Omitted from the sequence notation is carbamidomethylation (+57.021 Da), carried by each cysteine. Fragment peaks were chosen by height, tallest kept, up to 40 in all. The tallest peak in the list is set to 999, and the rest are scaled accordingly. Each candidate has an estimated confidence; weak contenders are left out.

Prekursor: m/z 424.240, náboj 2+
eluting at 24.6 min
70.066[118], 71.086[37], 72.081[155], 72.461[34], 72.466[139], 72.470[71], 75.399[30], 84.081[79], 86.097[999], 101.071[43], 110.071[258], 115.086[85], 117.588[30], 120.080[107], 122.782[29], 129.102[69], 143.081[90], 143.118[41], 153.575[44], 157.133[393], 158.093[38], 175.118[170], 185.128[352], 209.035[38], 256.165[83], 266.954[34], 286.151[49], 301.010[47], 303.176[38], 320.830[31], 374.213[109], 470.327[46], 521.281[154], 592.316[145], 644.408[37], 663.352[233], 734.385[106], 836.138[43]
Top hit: LAAAFAQR
Conf.: 0.99
Molecular formula: C38H62N12O10 | Bonds covered: 7 of 7 | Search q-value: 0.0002 | From protein: DNA-binding protein Fis / transcriptional regulator, Fis family (NITMOv2_0458, A0A0K2G7P6) | Residues: 510-517 | Organism: Nitrospira moscoviensis
Labelled peaks: immonium L/I = 86.097, immonium Q = 101.071, int AA-CO = 115.086, immonium F = 120.080, int AA = 143.081, a2 = 157.133, y1-NH3 = 158.093, y1 = 175.118, b2 = 185.128, b3 = 256.165, y2-NH3 = 286.151, y2 = 303.176, y3 = 374.213, y4 = 521.281, y5 = 592.316, y6 = 663.352, y7 = 734.385

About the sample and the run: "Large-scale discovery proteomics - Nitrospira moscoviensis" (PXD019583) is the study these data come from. This sample is of Nitrospira moscoviensis origin. Recorded for this sample: run type: fraction series; strain: M-1; genome: NZ_CP011801.1; material: cells; medium: NOB mineral salts medium with nitrite; setting: membrane bioreactor, steady state; extract: soluble protein fraction, high pH reversed-phase fractionated; fraction: high pH fraction 5. Peptides were produced with trypsin as the protease. The mass spectrometer used for acquisition was Q Exactive.